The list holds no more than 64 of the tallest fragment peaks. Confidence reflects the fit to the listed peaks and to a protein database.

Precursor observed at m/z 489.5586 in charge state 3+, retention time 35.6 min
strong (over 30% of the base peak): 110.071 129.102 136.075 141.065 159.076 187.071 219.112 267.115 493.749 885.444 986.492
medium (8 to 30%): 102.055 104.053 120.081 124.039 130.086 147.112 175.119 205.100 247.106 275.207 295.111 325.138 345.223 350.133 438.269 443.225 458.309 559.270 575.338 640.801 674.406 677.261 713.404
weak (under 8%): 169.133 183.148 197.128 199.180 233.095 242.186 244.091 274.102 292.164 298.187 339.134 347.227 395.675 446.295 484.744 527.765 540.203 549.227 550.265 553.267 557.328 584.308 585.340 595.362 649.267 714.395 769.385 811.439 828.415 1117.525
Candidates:
* GEYMTGDQFYKK: high, 99%
Intensity explained: 63%
Cleavages seen: 8 of 11
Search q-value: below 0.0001
Measured neutral mass: 1465.654 Da
Residues the ladder does not order: G1-E2, G6-Q8
Fragment ions: imm(E) (102.055) | imm(M) (104.053) | imm(F) (120.081) | y1-H2O (129.102) | y1-NH3 (130.086) | imm(Y) (136.075) | y1 (147.112) | a2 (159.076) | b2 (187.071) | internal-MT-CO (205.100) | internal-MT (233.095) | internal-DQ (244.091) | internal-YM-CO (267.115) | internal-TGD (274.102) | y2 (275.207) | internal-YK (292.164) | internal-YM (295.111) | b3 (350.133) | y3 (438.269) | y7^2 (443.225) | y8-H2O^2 (484.744) | y8^2 (493.749) | y9-H2O^2 (550.265) | y9^2 (559.270) | y4 (585.340) | y10^2 (640.801) | y7 (885.444) | y8 (986.492) | y9 (1117.525)
Probable second peptide in the scan: IKPVNNQVEVSLK (3+, m/z 489.96): b2 (242.186) | y3 (347.227) | y4 (446.295) | y5 (575.338) | y6 (674.406)

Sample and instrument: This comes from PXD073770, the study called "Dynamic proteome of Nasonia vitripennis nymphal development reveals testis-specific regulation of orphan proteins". Source organism: Nasonia vitripennis. The digesting enzyme was trypsin. Data acquired on Q Exactive HF.